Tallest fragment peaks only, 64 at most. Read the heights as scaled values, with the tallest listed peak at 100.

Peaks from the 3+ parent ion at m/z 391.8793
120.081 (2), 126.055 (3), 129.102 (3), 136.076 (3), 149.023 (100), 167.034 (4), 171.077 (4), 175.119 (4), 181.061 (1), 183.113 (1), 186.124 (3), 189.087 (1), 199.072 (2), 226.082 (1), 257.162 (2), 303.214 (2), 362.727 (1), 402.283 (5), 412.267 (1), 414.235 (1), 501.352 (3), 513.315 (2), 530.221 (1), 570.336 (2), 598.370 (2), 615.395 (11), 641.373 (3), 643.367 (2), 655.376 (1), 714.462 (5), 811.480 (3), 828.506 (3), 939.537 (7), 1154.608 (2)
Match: ESENVNVVKR (confidence 99%)
Modifications: none | Elemental formula: C48H84N16O18 | Mass error: +1.0 ppm | From protein: F-box/WD repeat-containing protein 5 (FBXW5, Q969U6) | Protein positions: 228-237 | Measured neutral mass: 1172.616 Da | Residues whose order the peaks leave open: E1-E3
Peak identities: 175.119 y1, 189.087 a2, 199.072 b2-H2O, 303.214 y2, 402.283 y3, 501.352 y4, 598.370 y5-NH3, 615.395 y5, 714.462 y6, 811.480 y7-NH3, 828.506 y7, 939.537 y8-H2O

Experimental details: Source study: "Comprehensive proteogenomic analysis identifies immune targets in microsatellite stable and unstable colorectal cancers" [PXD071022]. Sample source (organism): Homo sapiens. Experimental condition: material: primary tumor tissue (colon); clinical group: colorectal adenocarcinoma; extract: HLA class I peptides (W6/32 immunoprecipitation). Measurement was carried out with no protease digestion. Recorded on Orbitrap Ascend.